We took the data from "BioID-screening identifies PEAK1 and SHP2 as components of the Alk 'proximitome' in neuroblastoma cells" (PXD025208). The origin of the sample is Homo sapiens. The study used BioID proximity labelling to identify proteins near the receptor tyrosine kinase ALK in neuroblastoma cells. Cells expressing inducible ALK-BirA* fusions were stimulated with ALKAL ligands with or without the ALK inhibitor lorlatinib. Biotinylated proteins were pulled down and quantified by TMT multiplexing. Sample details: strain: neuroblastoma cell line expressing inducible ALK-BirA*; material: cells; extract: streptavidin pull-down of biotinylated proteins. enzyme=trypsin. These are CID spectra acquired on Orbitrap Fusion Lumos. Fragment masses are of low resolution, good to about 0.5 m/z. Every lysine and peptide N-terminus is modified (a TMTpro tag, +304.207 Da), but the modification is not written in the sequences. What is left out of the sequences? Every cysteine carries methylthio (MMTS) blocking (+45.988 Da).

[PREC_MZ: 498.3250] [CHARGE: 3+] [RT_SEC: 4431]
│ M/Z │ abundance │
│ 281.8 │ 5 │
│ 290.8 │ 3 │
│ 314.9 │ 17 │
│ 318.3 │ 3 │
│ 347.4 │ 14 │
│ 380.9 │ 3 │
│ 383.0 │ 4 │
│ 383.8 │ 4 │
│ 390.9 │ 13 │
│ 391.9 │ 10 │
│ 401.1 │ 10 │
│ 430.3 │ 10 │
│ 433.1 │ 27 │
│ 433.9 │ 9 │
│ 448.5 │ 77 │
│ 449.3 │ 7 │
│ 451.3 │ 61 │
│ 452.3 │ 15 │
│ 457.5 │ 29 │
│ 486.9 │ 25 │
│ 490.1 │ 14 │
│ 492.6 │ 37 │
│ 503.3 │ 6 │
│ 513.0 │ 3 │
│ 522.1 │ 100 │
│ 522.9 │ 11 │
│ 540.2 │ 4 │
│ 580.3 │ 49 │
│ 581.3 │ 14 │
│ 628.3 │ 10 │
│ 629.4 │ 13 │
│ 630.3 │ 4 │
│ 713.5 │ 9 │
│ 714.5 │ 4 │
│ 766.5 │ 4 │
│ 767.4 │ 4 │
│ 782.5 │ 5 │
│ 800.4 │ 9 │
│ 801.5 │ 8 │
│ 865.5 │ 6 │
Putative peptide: VVPLSLEK (99%)
Mods: only the fixed ones; Formula: C57[13C]14H123N11[15N]4O18; Theoretical neutral mass: 1491.9522 Da; Precursor mass error: +0.7 ppm; Source protein: G protein-regulated inducer of neurite outgrowth 1 (GPRIN1, Q7Z2K8); Position in protein: 710-717; Species: Homo sapiens
Ion assignments: y2²⁺ (290.8), y3²⁺ (347.4), y4²⁺ (390.9), b5²⁺ (401.1), b6-H2O²⁺ (448.5), y1 (451.3), y1 isotope (452.3), b6²⁺ (457.5), y6-H2O²⁺ (486.9), precursor-H2O³⁺ (492.6), b2 (503.3), b7-H2O²⁺ (513.0), b7²⁺ (522.1), y2 (580.3), y2 isotope (581.3), b4 (713.5), b4 isotope (714.5), b5-H2O (782.5), b5 (800.4)